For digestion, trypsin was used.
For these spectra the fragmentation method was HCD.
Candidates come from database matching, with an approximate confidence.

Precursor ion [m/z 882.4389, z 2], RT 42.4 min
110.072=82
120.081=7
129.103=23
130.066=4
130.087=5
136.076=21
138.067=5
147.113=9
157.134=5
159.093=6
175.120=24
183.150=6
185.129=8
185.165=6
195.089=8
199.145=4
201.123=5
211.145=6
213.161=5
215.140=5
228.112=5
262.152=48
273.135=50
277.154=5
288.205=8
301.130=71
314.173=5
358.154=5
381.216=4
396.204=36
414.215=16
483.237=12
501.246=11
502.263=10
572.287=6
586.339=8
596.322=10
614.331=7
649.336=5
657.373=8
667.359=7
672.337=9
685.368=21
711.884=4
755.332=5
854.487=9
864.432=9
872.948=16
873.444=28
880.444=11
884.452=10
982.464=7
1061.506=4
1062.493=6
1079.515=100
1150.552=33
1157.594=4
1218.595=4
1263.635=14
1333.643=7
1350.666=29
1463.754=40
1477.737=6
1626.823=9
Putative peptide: HYLSLAPGGLGAYSDSR (almost certain)
Formula: C78H118N22O25; Precursor error: -0.3 ppm; Matched intensity: 76%; Observed mass: 1762.863 Da; Residues whose order the peaks leave open: G8-L10, G11-D15
Peak annotations: 175.12 -> y1, 262.15 -> y2, 755.33 -> y7, 982.46 -> y10, 1079.52 -> y11, 1150.55 -> y12, 1263.64 -> y13, 1350.67 -> y14, 1463.75 -> y15, 1626.82 -> y16, 301.13 -> b2, 414.22 -> b3, 501.25 -> b4, 614.33 -> b5, 685.37 -> b6, 1061.51 -> y11-H2O, 1062.49 -> y11-NH3, 1333.64 -> y14-NH3, 396.20 -> b3-H2O, 483.24 -> b4-H2O, 596.32 -> b5-H2O, 667.36 -> b6-H2O, 273.14 -> a2, 586.34 -> a5, 657.37 -> a6, 873.44 -> precursor-H2O++, 157.13 -> internal-LA-CO, 185.13 -> internal-LA, 201.12 -> internal-LS, 277.15 -> internal-YL, 110.07 -> imm. H, 136.08 -> imm. Y